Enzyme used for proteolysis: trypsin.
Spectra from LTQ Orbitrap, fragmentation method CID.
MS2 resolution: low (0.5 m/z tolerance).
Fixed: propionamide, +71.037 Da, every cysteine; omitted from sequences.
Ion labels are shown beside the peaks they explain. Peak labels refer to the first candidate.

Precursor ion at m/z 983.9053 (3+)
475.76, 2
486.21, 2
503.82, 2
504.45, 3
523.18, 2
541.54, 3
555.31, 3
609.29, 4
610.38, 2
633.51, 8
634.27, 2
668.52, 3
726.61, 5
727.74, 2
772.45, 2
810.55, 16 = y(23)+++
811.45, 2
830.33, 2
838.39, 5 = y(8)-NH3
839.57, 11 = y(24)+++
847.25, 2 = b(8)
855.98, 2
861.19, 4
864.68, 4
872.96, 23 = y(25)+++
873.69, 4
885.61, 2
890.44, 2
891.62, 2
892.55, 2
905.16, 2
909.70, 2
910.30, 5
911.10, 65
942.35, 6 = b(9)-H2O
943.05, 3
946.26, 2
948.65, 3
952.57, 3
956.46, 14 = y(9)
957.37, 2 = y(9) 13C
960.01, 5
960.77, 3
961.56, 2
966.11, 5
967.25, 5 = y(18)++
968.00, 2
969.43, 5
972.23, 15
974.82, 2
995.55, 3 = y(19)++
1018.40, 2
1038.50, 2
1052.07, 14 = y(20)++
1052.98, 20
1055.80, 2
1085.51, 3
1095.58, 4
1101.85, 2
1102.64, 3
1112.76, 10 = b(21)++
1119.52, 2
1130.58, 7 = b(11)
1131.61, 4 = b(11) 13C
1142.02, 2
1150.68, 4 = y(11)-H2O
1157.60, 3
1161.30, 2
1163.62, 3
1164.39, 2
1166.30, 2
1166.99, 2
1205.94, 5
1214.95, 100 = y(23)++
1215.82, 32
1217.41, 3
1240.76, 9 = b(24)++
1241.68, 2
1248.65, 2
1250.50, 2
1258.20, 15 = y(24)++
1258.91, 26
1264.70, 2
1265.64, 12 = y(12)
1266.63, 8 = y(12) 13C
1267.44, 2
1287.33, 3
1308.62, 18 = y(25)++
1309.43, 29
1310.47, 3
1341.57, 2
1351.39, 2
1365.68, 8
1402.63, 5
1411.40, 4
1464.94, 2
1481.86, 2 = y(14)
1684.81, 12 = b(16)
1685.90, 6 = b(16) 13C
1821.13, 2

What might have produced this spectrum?
GYLTSPEVLGIPLKTDPLVTEGKAPLLK
Confidence: 99%

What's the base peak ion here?
What appears at m/z 1214.95 is y(23)++, namely the last 23 residues (PEVLGIPLKTDPLVTEGKAPLLK), charge 2+.

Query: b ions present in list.
b8, b11, b16, b21 and b24.